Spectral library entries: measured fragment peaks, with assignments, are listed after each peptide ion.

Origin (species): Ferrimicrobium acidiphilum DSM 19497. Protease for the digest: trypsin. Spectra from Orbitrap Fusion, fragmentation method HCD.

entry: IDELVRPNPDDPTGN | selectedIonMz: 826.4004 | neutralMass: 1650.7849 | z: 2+
1264.618[1000] = b(11)
726.416[444] = b(6)
937.512[403] = b(8)
388.183[380] = y(4)
1082.488[340] = y(10)
926.389[277] = y(9)
715.290[264] = y(7)
1149.588[227] = b(10)
1181.546[151] = y(11)
173.388[136]
358.162[122] = b(3)
1462.723[99] = b(13)
471.245[95] = b(4)
503.209[87] = y(5)
229.118[72] = b(2)
190.082[63] = y(2)
751.371[61] = b(14)-H2O^2
817.899[61] = precursor-NH3^2
291.130[60] = y(3)
695.315[60]
1519.719[58] = b(14)
173.406[56]
371.158[55] = y(4)-NH3
1065.463[55] = y(10)-NH3
795.382[51]
1036.507[49]
732.366[47]
370.171[44] = y(4)-H2O
760.382[43] = b(14)^2
1294.640[43] = y(12)
1246.638[42]
199.108[41] = internal PT
681.331[40] = b(12)^2
632.815[39] = b(11)^2
698.266[39] = y(7)-NH3
140.511[39]
1151.531[38]
539.205[37]
893.393[35]
817.402[35] = precursor-H2O^2
570.315[33] = b(5)
731.852[31] = b(13)^2
1018.479[31]
615.791[31]
173.056[31] = y(2)-NH3
722.861[30] = b(13)-H2O^2
742.363[29]
140.522[24]
Posterior probability: 99%

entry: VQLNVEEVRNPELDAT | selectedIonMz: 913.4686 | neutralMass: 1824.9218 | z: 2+
1272.607[1000] = y(11)
228.134[807] = b(2)
1598.799[737] = y(14)
1181.620[730] = b(10)
1485.717[631] = y(13)
915.453[493] = y(8)
1371.672[381] = y(12)
1408.713[375] = b(12)+i
818.422[367] = b(14)^2
1143.564[367] = y(10)
1067.580[344] = b(9)
645.310[305] = y(6)
1407.721[295] = b(12)
554.331[287] = b(5)
1014.522[271] = y(9)
704.367[246] = b(12)^2
341.219[240] = b(3)
1082.516[233]
854.434[225]
904.464[214] = precursor-H2O^2
455.262[205] = b(4)
1520.802[202] = b(13)
725.357[158]
1295.624[157]
853.941[155] = b(15)^2
760.907[148] = b(13)^2
211.108[138] = b(2)-NH3
1153.565[135]
1180.594[122]
812.417[115] = b(7)
1254.600[110] = y(11)-H2O
809.913[100] = b(14)-NH3^2
845.427[98] = b(15)-NH3^2
911.487[97] = b(8)
954.491[97]
438.235[97] = b(4)-NH3
537.305[94] = b(5)-NH3
796.396[90]
1635.831[87] = b(14)
953.473[86]
795.395[85] = b(7)-NH3
759.353[84] = y(7)
804.409[81]
824.427[77]
895.461[76]
1479.745[74]
526.336[74] = a(5)
288.119[73] = y(3)-H2O
173.390[72]
740.376[72]
1293.683[71]
526.252[69] = internal PELDA
456.251[68]
1468.695[68] = y(13)-NH3
768.887[68]
1366.656[68]
327.203[67] = internal LNV
1164.600[66] = b(10)-NH3
683.373[66] = b(6)
895.950[66]
695.855[65] = b(12)-NH3^2
591.313[64] = b(10)^2
419.214[63] = y(4)
790.900[63] = y(14)-H2O^2
Posterior probability: 99%

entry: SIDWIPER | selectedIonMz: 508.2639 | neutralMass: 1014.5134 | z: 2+
815.403[1000] = y(6)
173.128[697] = a(2)
401.215[429] = y(3)
700.377[333] = y(5)
514.299[213] = y(4)
201.123[175] = b(2)
316.150[137] = b(3)
302.114[88] = internal DW
159.092[60] = W immonium
502.229[51] = b(4)
274.119[48] = internal DW-CO
474.235[48] = a(4)
175.119[47] = y(1)
384.189[46] = y(3)-NH3
173.393[43]
229.119[24] = internal ID
229.155[21]
415.198[20] = internal IDW
815.535[19]
797.400[18] = y(6)-H2O
484.220[18] = b(4)-H2O
128.107[14]
457.211[12]
499.757[12]
587.319[12]
272.177[12]
786.439[10]
Posterior probability: 99%